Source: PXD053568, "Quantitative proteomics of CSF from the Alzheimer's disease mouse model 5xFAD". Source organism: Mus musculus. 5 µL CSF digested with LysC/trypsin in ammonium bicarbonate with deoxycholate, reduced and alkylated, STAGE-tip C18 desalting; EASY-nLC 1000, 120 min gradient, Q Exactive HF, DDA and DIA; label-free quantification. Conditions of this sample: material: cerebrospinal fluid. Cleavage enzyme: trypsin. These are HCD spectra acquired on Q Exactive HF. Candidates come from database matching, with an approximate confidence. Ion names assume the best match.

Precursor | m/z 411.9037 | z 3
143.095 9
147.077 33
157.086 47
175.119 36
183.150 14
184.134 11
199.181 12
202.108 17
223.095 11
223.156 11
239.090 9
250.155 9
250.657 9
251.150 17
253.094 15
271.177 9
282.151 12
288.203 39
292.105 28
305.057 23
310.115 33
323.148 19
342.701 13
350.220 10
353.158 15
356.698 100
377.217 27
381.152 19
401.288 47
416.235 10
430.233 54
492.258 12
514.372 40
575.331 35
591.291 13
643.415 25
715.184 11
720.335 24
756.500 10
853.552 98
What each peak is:
- y1+, 175.119
- y2+, 288.203
- y3+, 401.288
- y4+, 514.372
- y5+, 643.415
- y6+, 756.500
- y7+, 853.552
- b4+, 381.152
- b6+, 591.291
- b7+, 720.335
- y2-NH3+, 271.177
- a4+, 353.158
- int GDH, 310.115
Proposed sequence: AGDHPIELLLR (secure, 99%)
Modified residues: none; Chemical formula: C55H92N16O16; Calculated mass: 1232.6877 Da; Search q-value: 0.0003; Source protein: SPARC-like protein 1 (Sparcl1, P70663); Protein positions: 555-565; Termini: one end was not made by the enzyme